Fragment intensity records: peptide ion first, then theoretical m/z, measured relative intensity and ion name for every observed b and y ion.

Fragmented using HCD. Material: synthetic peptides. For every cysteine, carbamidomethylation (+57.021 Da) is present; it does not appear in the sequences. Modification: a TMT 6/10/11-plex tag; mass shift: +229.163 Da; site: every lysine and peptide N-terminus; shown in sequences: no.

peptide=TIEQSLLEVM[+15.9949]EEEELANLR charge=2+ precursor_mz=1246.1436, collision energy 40
175.119, 38 "y1"
288.203, 12 "y2"
331.218, 100 "b1"
402.246, 10 "y3"
444.302, 47 "b2"
473.283, 13 "y4"
573.345, 77 "b3"
586.367, 40 "y5"
701.403, 57 "b4"
715.410, 31 "y6"
788.435, 80 "b5"
844.452, 29 "y7"
901.519, 71 "b6"
973.495, 26 "y8"
1014.603, 59 "b7"
1102.537, 19 "y9"
1143.646, 63 "b8"
1242.714, 23 "b9"

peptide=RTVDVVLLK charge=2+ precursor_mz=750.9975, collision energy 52
351.211, 38 "b4^2"
376.276, 52 "y1"
386.271, 36 "b1"
487.319, 11 "b2"
489.360, 22 "y2"
586.387, 20 "b3"
602.444, 12 "y3"
701.414, 100 "b4"
800.483, 10 "b5"
899.551, 4 "b6"

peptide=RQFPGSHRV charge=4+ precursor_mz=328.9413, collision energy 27
193.639, 8 "b1^2"
206.127, 31 "y3^2"
257.669, 29 "b2^2"
274.187, 21 "y2"
326.680, 20 "y6^2"
331.203, 100 "b3^2"
399.226, 9 "b8^3"
408.240, 42 "b5^2"
411.246, 39 "y3"
451.756, 12 "b6^2"
498.278, 21 "y4"
555.300, 18 "y5"
652.353, 5 "y6"

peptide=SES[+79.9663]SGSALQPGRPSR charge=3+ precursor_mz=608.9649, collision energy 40
175.119, 100 "y1"
317.202, 12 "b1"
335.193, 45 "y6^2"
359.204, 40 "y3"
399.222, 11 "y7^2"
446.245, 17 "b2"
455.764, 9 "y8^2"
491.283, 6 "y9^2"
534.799, 7 "y10^2"
606.826, 20 "y12^2"
669.379, 38 "y6"
915.366, 8 "b7"

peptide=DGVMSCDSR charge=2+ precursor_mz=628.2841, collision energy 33
175.119, 10 "y1"
262.151, 100 "y2"
345.197, 18 "b1"
402.219, 2 "b2"
501.287, 12 "b3"
624.241, 2 "y5"
632.328, 10 "b4"
719.360, 5 "b5"
755.281, 3 "y6"
879.390, 4 "b6"
911.371, 17 "y8"
994.417, 54 "b7"
1081.449, 3 "b8"

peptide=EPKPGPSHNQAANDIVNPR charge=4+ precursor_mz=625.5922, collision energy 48
175.119, 19 "y1"
272.172, 39 "y2"
359.213, 51 "b1"
386.215, 11 "y3"
407.265, 100 "b3^2"
456.266, 5 "b2"
468.266, 20 "b9^3"
484.302, 99 "b5^2"
485.283, 23 "y4"
510.952, 8 "b10^3"
532.829, 9 "b6^2"
576.345, 96 "b7^2"
598.367, 47 "y5"
644.874, 9 "b8^2"
701.896, 9 "b9^2"
713.394, 12 "y6"
813.523, 10 "b3"
827.437, 17 "y7"
898.474, 28 "y8"
969.511, 18 "y9"
1211.613, 5 "y11"

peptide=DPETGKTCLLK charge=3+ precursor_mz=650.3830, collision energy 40
345.197, 100 "b1"
376.276, 33 "y1"
442.250, 2 "b2"
489.360, 18 "y2"
543.813, 6 "b6^2"
571.292, 10 "b3"
594.337, 3 "b7^2"
602.444, 8 "y3"
610.894, 2 "y6^2"
639.404, 7 "y7^2"
672.340, 4 "b4"
674.353, 10 "b8^2"
689.928, 14 "y8^2"
729.362, 3 "b5"
730.895, 7 "b9^2"
754.450, 3 "y9^2"
762.474, 12 "y4"
787.437, 6 "b10^2"
802.976, 59 "y10^2"
863.522, 15 "y5"
1378.849, 1 "y8"

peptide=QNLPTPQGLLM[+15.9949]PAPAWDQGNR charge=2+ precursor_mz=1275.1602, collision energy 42
175.119, 12 "y1"
289.162, 2 "y2"
346.183, 4 "y3"
358.229, 54 "b1"
472.272, 100 "b2"
474.242, 61 "y4"
585.356, 47 "b3"
589.269, 7 "y5"
682.409, 6 "b4"
775.348, 3 "y6"
783.456, 14 "b5"
846.385, 2 "y7"
943.438, 10 "y8"
1008.568, 2 "b7"
1014.475, 2 "y9"
1065.589, 2 "b8"
1111.528, 14 "y10"
1178.673, 3 "b9"
1291.757, 1 "b10"

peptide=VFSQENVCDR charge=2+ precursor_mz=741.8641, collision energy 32
175.119, 94 "y1"
290.146, 7 "y2"
329.239, 77 "b1"
450.177, 7 "y3"
476.307, 31 "b2"
549.245, 7 "y4"
563.339, 19 "b3"
663.288, 29 "y5"
691.398, 32 "b4"
820.440, 31 "b5"
920.389, 12 "y7"
934.483, 40 "b6"
1007.421, 35 "y8"
1033.552, 23 "b7"
1154.490, 100 "y9"
1193.582, 7 "b8"
1308.609, 43 "b9"

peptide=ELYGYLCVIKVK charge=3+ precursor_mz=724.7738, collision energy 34
359.213, 48 "b1"
376.276, 100 "y1"
416.805, 21 "y3^2"
472.297, 31 "b2"
473.347, 21 "y4^2"
475.344, 46 "y2"
522.881, 19 "y5^2"
602.896, 23 "y6^2"
635.360, 26 "b3"
659.438, 21 "y7^2"
692.382, 29 "b4"
740.970, 13 "y8^2"
769.481, 47 "y9^2"
832.602, 34 "y3"
849.489, 54 "b10^2"
851.012, 43 "y10^2"
855.445, 30 "b5"
899.023, 32 "b11^2"
907.554, 46 "y11^2"
945.686, 24 "y4"
968.529, 22 "b6"
1044.755, 7 "y5"
1128.560, 11 "b7"
1204.785, 7 "y6"
1227.628, 12 "b8"

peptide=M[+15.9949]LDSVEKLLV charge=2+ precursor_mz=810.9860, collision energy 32
231.170, 4 "y2"
377.206, 25 "b1"
490.290, 11 "b2"
605.317, 34 "b3"
639.362, 28 "b7^2"
692.349, 5 "b4"
695.904, 83 "b8^2"
701.512, 22 "y4"
752.446, 100 "b9^2"
791.417, 6 "b5"
830.555, 18 "y5"
920.460, 7 "b6"
929.623, 7 "y6"
1016.655, 54 "y7"
1131.682, 17 "y8"
1244.766, 20 "y9"